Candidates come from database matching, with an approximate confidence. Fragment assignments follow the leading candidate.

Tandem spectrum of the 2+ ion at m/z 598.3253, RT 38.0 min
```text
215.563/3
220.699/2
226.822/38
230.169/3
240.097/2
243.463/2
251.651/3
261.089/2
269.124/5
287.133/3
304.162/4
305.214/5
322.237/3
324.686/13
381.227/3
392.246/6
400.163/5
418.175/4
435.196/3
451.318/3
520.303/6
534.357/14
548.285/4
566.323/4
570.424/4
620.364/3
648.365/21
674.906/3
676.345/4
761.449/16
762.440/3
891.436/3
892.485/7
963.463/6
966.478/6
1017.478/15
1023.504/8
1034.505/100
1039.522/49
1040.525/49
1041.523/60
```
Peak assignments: y2+ 304.16, y3+ 435.20, y4+ 548.29, y5+ 676.35, b1+ 392.25, b2+ 520.30, b3+ 648.37, b4+ 761.45, b5+ 892.49, y2-NH3+ 287.13, y3-NH3+ 418.18, a3+ 620.36, tag ion 305.21
Ranking:
- [TMTpro]-SQQLMER | firm, 99%
Mods: a TMTpro tag on the N-terminus | Molecular formula: C43[13C]7H87N13[15N]2O16S | Calculated monoisotopic mass: 1194.6351 Da | Precursor error: +0.8 ppm | Matched intensity: 17% | Backbone bonds with an ion: 5 of 6 | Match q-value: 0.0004 | Taxon: Bdellovibrio bacteriovorus | Residues the ladder does not order: E6-R7

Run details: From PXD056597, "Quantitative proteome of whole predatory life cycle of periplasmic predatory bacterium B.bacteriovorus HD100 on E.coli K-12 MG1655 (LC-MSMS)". The sample was sourced from Bdellovibrio bacteriovorus HD100. The sample: strain: HD100 and K-12 MG1655; material: cell pellet; genotype: wild type; medium: Ca/HEPES buffer. The digest was prepared with trypsin. Spectra were acquired on Orbitrap Fusion Lumos.